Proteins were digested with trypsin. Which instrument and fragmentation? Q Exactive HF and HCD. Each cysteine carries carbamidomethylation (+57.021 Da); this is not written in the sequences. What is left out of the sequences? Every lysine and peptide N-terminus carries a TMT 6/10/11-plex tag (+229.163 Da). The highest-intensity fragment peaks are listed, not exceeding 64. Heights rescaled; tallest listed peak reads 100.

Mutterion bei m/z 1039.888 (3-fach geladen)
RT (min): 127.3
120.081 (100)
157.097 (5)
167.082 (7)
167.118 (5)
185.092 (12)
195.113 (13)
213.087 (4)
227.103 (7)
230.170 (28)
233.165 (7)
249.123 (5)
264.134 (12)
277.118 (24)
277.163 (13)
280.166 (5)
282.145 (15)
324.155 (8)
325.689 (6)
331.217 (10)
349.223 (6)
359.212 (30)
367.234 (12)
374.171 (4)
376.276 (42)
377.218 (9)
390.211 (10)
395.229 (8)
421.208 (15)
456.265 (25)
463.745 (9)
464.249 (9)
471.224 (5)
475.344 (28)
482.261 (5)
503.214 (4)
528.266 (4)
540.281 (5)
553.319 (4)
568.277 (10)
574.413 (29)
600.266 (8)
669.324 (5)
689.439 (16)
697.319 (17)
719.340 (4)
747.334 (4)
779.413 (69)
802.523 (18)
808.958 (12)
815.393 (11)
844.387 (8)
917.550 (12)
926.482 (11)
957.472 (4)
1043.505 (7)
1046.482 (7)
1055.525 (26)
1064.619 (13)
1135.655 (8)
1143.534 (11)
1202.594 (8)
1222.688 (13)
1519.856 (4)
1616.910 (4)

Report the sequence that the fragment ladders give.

The uncharged mass of the precursor at m/z 1039.888 (3+) is 3116.642 Da.

y series, read from the C-terminus, beginning at water plus a proton (19.018):
y1 376.276: +357.258 = K(+229.16)
y2 475.344: +99.068 = V
y3 574.413: +99.069 = V
y4 689.439: +115.026 = D
y5 802.523: +113.084 = L/I
y6 917.550: +115.027 = D
y7 1064.619: +147.069 = F
y8 1135.655: +71.036 = A
y9 1222.688: +87.033 = S
y? 1519.856: +297.168 = an unresolved gap
y? 1616.910: +97.054 = P
Delta (MH+ - last y): 1500.74 = an unresolved gap

The b ions, taken from the N-terminus, build up from a proton (1.007):
b1 359.212: +358.205 = E with the terminal +229.16
b2 456.265: +97.053 = P
b3 553.319: +97.054 = P
b5 779.413: +226.094 = tentatively E + P, order unknown
b6 926.482: +147.069 = F
b7 1055.525: +129.043 = E
b8 1202.594: +147.069 = F

Given the precursor mass, the b ion at 1202.594 and the y ion at 1616.910 break bonds that are 299.15 apart: tentatively L/I + W, order unknown

These steps get as far as EPP[gap 226.094]FEF[gap 299.15]P[gap 297.168]SAFDLDVVK, leaving the gaps open. L stands for leucine or isoleucine, which have the same mass.

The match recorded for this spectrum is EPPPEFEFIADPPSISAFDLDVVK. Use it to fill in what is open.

PE accounts for the 226.094 gap (calc. 226.095).
IAD accounts for the 299.15 gap (calc. 299.148).
PSI accounts for the 297.168 gap (calc. 297.169).
Calculated mass 3116.636 Da; observed 3116.642 Da.

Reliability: 99%
Assigned peaks:
- imm F, 120.081
- int(PS-CO), 157.097
- int(PS-H2O), 167.082
- int(PP-CO), 167.118
- int(PS), 185.092
- int(PP), 195.113
- int(DP), 213.087
- int(PE), 227.103
- cleaved tag, 230.170
- int(EF-CO), 249.123
- int(PPS-H2O), 264.134
- int(EF), 277.118
- int(PPS), 282.145
- int(PPE), 324.155
- a1, 331.217
- b1, 359.212
- int(PEF), 374.171
- y1, 376.276
- int(PPSI), 395.229
- int(PPPE), 421.208
- b2, 456.265
- int(PPEF), 471.224
- y2, 475.344
- int(PPSIS), 482.261
- int(PEFE), 503.214
- b3, 553.319
- int(PPPEF), 568.277
- y3, 574.413
- int(PPEFE), 600.266
- y4, 689.439
- int(PPPEFE), 697.319
- int(PPEFEF), 747.334
- b5, 779.413
- y5, 802.523
- y13++, 808.958
- y6, 917.550
- b6, 926.482
- b7, 1055.525
- y7, 1064.619
- y8, 1135.655
- b8, 1202.594
- y9, 1222.688
- y12, 1519.856
- y13, 1616.910